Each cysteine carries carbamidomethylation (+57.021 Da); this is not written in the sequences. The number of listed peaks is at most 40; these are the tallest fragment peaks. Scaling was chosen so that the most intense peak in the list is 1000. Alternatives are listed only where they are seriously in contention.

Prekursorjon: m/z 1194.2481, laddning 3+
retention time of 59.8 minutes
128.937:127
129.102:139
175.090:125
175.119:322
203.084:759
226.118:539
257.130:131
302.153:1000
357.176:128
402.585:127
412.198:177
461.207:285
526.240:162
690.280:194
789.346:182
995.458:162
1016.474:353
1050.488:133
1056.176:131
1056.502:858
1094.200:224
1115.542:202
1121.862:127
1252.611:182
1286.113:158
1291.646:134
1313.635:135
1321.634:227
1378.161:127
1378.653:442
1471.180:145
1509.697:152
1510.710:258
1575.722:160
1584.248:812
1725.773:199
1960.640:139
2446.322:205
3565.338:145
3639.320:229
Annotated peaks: a(2) 175.090, y(1) 175.119, b(2) 203.084, int PQ 226.118, b(3) 302.153, int PQW 412.198, y(4) 461.207, int PQWN 526.240, y(6) 690.280, y(7) 789.346, y(9) 1016.474, y(10) 1115.542, y(11) 1252.611, y(26)(2+) 1378.161, y(27)(2+) 1471.180, y(14) 1509.697, y(14) M+1 1510.710, y(16) 1725.773
Top candidate: AMVLPQWNANANAVLYVTDGEAHVQVVNDNGDR (90%)
Modifications: none
Chemical formula: C154H238N46O51S
Calculated mass: 3579.7165 Da
Share of listed intensity explained: 51%
Backbone bonds with an ion: 13 of 32
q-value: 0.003
Stretches of unproven order: A1-M2, L4-Q6, N8-V17, T18-D19, G20-A22, Q25-V26, N28-D29, N30-D32

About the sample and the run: Recorded for this sample: organism: Brassica napus; material: rapeseed protein isolate; extract: alkaline extraction, acid precipitation, soluble at pH 7.2, ultrafiltration 3 kDa. Proteins were proteolysed with trypsin. Instrument: Orbitrap Exploris 480; fragmentation: HCD.